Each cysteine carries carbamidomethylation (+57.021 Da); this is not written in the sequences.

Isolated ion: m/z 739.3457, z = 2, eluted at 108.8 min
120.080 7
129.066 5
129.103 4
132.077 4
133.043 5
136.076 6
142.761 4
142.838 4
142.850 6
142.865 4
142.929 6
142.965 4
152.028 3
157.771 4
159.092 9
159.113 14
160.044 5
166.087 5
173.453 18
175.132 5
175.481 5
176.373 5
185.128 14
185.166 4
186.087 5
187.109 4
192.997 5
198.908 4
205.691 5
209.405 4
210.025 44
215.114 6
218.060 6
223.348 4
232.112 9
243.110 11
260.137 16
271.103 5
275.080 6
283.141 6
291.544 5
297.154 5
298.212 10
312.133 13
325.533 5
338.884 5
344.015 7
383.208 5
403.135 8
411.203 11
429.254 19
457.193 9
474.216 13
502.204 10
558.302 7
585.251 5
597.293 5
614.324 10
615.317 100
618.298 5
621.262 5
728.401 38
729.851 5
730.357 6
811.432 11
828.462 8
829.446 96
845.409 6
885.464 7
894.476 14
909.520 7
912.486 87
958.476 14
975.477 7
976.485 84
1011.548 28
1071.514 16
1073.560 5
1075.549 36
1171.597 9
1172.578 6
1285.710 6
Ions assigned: y1 (185.128), y2 (298.212), y3 (429.254), y4 (558.302), y5 (615.317), y6 (728.401), y7 (829.446), y8 (976.485), y9 (1075.549), y10²⁺ (618.298), b2 (129.066), b3 (186.087), b4 (243.110), b5 (403.135), b6 (502.204), y7-H2O (811.432), y8-CH4SO (912.486), y8-H2O (958.476), a4 (215.114), a6 (474.216), int. GC (218.060), int. GGC (275.080), immonium C(cam) (133.043)
Sequence: AGGGCVM[Oxidation]TIGEMLR[Label:13C(6)15N(4)]
Reliability: 99%
Molecular formula: C52[13C]6H102N14[15N]4O20S3 | Backbone bonds with an ion: 12 of 13 | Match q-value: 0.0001 | Organism: Homo sapiens | Measured neutral mass: 1476.677 Da

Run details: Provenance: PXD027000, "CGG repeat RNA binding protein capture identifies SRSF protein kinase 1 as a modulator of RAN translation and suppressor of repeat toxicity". Sample organism: Homo sapiens. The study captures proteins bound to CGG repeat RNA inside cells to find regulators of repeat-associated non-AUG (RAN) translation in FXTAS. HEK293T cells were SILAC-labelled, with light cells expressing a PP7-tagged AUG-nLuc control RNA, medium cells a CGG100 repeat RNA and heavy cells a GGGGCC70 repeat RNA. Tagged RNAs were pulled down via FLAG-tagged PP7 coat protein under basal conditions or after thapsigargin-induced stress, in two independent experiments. Protease for the digest: trypsin. Note that the data were acquired on Orbitrap Fusion with HCD fragmentation.